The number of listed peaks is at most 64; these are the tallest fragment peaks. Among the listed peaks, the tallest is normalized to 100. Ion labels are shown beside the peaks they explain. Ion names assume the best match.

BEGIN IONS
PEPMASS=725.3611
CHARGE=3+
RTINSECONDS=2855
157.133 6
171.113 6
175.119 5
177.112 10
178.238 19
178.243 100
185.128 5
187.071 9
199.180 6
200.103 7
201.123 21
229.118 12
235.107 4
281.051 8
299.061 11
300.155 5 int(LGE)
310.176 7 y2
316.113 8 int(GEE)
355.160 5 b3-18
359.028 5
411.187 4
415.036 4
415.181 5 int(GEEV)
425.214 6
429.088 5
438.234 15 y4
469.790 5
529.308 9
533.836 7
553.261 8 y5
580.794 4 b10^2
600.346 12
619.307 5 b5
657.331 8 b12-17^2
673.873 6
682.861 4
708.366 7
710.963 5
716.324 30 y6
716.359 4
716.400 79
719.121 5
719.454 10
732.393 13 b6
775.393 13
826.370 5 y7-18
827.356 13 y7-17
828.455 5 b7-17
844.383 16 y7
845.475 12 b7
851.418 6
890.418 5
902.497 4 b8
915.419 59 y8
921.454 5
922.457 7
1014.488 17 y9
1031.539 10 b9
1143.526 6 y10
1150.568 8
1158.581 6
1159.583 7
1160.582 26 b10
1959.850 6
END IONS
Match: DEKVFLLGEEVAQYDGAYK
Confidence in the match: 99%
PTMs: none; Precursor mass error: +1.6 ppm; Organism: Homo sapiens; Order not fixed by the main ion series: D1-F5, G16-A17, Y18-K19

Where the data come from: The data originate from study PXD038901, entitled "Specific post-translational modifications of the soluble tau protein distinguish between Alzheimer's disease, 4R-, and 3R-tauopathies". organism=Homo sapiens. Conditions of this sample: material: post mortem brain cortex. Proteolysis was carried out with trypsin. Instrument: Orbitrap Fusion Lumos (fragmentation by HCD).